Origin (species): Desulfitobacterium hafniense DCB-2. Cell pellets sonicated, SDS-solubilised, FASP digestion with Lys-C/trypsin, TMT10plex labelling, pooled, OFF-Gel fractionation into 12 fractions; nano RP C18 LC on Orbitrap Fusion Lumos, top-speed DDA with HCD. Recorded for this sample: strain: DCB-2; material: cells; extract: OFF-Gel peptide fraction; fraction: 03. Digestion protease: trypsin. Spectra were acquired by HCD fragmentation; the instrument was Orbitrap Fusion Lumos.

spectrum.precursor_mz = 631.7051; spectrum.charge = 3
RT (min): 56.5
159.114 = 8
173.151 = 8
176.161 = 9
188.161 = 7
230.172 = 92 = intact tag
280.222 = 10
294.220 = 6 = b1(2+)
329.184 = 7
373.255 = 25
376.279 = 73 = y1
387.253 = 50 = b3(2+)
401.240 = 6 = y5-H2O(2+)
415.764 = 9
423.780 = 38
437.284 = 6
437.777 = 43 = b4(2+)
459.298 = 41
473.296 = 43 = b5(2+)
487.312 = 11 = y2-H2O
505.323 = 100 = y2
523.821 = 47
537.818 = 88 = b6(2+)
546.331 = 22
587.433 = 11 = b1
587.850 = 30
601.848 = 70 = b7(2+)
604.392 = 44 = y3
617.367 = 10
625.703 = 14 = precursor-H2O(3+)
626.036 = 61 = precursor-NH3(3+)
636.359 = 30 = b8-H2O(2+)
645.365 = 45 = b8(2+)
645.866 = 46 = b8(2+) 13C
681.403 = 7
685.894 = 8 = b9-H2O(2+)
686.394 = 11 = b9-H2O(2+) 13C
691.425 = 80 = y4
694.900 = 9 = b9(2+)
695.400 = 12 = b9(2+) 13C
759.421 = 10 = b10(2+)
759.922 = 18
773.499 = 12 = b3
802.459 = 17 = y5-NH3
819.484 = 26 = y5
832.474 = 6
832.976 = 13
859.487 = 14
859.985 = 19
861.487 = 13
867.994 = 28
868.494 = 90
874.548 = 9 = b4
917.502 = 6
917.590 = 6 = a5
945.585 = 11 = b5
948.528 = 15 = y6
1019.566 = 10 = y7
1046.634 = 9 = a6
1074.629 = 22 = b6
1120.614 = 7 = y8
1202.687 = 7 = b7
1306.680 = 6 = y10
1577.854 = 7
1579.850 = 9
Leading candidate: [TMT6plex]-K[TMT6plex]GETAEQSVEK[TMT6plex]
ID confidence: almost certain
Alternative assignments: n/a
Modified residues: a TMT 6/10/11-plex tag on the N-terminus, a TMT 6/10/11-plex tag on K1 and a TMT 6/10/11-plex tag on K11 | Molecular formula: C73[13C]12H144N17[15N]3O27 | Calculated monoisotopic mass: 1892.0823 Da | Precursor mass error: +5.9 ppm | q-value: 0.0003 | Organism: Desulfitobacterium hafniense | Observed mass: 1892.093 Da | Order taken from the database: G2-E3